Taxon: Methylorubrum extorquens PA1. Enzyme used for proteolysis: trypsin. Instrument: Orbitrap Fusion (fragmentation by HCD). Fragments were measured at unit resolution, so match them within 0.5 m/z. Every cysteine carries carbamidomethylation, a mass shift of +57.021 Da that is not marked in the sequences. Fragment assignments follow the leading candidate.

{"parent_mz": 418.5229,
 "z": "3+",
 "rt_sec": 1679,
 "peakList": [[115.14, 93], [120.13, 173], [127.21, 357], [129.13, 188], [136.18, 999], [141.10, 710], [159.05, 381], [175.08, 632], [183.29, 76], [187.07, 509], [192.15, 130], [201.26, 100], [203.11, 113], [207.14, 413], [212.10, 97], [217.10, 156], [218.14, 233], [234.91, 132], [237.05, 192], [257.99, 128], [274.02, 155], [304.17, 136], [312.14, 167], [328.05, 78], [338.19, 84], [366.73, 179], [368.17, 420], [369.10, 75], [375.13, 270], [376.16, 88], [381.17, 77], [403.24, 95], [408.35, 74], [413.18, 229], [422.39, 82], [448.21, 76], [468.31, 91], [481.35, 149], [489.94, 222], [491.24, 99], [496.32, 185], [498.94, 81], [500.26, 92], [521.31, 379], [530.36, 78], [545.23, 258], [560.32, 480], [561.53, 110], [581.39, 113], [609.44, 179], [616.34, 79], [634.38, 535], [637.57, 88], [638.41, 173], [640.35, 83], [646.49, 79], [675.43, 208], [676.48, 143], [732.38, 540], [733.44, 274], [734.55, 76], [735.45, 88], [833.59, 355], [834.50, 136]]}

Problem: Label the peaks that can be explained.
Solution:
y1: 175.08
y2: 312.14
y3: 413.18
y3++: 207.14
y4: 560.32
y5: 675.43
y5++: 338.19
y6: 732.38
y6++: 366.73
y7: 833.59
y8++: 498.94
b2: 187.07
b3: 257.99
y7-H2O++: 408.35
b4-H2O: 403.24
a2: 159.05
immonium F: 120.13
immonium Y: 136.18
y6 13C: 733.44
y7 13C: 834.50

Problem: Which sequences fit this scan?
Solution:
* ADAYTGDFTHR (99%)